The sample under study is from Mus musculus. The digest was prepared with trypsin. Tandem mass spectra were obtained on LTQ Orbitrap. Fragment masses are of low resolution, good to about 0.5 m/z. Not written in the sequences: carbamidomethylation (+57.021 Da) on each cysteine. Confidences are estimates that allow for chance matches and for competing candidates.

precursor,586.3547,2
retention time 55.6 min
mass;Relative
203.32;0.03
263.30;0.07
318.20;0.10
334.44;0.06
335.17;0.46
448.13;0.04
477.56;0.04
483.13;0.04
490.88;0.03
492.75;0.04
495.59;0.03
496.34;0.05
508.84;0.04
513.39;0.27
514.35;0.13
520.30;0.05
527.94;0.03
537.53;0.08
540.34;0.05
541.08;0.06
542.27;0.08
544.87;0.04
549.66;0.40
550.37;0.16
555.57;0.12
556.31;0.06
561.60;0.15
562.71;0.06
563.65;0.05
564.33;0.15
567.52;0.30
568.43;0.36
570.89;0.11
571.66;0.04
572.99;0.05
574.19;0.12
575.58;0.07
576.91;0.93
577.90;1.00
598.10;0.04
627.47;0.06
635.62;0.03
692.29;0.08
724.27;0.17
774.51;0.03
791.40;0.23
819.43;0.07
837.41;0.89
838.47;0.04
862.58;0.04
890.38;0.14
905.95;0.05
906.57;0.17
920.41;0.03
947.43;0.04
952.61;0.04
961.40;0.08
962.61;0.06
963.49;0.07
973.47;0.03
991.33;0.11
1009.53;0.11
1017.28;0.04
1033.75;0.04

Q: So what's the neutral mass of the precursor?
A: It comes to 1170.695 Da, via (m/z − 1.00728) × 2.

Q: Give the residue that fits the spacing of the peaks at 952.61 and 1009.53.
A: The gap amounts to 56.92; the matching residue is glycine (G) at residue mass 57.02.

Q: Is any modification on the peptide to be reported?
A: Affirmative: a heavy SILAC label on R1 and a heavy SILAC label on R10.

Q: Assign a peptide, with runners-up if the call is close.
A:
  R[+6.0201]GDLPFVVTR[+6.0201]	99%

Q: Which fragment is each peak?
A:
* 724.27 = y6
* 837.41 = y7 +L
* 952.61 = y8 +D
* 1009.53 = y9 +G
* 335.17 = b3 +R[+6.0201]GD
* 448.13 = b4 +L
* 692.29 = b6 +PF
* 791.40 = b7 +V
* 890.38 = b8 +V
* 991.33 = b9 +T
* 819.43 = y7-H2O
* 318.20 = b3-NH3
* 973.47 = b9-H2O
* 963.49 = a9
* 576.91 = precursor-H2O++
* 838.47 = y7 isotope